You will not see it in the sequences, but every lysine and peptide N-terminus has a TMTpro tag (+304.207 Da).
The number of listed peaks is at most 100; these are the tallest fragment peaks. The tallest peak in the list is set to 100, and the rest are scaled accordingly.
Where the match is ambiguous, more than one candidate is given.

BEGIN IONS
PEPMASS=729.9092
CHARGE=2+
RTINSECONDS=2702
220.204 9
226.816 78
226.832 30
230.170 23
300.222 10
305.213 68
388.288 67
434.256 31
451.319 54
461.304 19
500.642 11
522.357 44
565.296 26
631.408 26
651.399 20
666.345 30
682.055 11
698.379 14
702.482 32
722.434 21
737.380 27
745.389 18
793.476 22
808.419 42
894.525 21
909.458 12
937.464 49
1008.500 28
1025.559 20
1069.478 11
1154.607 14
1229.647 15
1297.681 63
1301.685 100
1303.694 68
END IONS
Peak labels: y1 +K (451.319); y2 +A (522.357); y3 +E (651.399); y4 +A (722.434); b4 (737.380); b5 +A (808.419); b6 +E (937.464); b7 +A (1008.500); tag ion (305.213)
Sequence: DM[+15.9949]AVAEAK
Confidence: tentative
Other possibilities: DM[+15.9949]VAAEAK (tentative)
Two adjacent residues could be the other way round.

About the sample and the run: The origin of the sample is Bdellovibrio bacteriovorus HD100. Sample conditions: strain: HD100 and K-12 MG1655; material: cell pellet; genotype: wild type; medium: Ca/HEPES buffer. The digestion used trypsin. Note that the instrument was Orbitrap Fusion Lumos.